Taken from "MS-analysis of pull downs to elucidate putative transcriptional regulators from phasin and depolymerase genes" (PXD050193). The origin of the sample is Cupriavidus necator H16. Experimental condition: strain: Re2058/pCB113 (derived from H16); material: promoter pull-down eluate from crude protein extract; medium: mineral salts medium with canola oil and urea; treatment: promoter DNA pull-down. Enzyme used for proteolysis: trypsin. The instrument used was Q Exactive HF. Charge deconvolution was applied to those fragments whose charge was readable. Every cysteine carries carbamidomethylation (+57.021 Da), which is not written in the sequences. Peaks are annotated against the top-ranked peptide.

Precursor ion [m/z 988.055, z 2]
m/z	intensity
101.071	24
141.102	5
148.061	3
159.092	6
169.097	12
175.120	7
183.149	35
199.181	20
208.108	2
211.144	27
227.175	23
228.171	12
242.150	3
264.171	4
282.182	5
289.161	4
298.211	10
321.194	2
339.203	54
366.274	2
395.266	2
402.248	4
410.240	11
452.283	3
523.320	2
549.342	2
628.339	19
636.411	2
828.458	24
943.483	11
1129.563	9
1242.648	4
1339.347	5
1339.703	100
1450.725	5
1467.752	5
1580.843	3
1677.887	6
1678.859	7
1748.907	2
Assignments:
175.12 y1
289.16 y2
402.25 y3
628.34 y5
828.46 y7
943.48 y8
1129.56 y9
1242.65 y10
1339.70 y11
1467.75 y12
1580.84 y13
1677.89 y14
1748.91 y15
227.18 b2
298.21 b3
395.27 b4
636.41 b6
1450.73 y12-NH3
199.18 a2
141.10 int AP-CO
169.10 int AP
183.15 int PL-CO
211.14 int PL
242.15 int LQ
282.18 int LAP
339.20 int PLQ
410.24 int APLQ
549.34 int PLQPL
101.07 Q immonium
159.09 W immonium
Match: ILAPLQPLWDSLPELNR
Estimated probability: 0.99
Mods: none
Chemical formula: C92H147N23O25
Theoretical neutral mass: 1974.0938 Da
Intensity explained: 91%
Backbone bonds with an ion: 13 of 16
From protein: DUF3106 domain-containing protein (H16_A1032, Q0KCU7)
Species: Cupriavidus necator
Observed mass: 1974.095 Da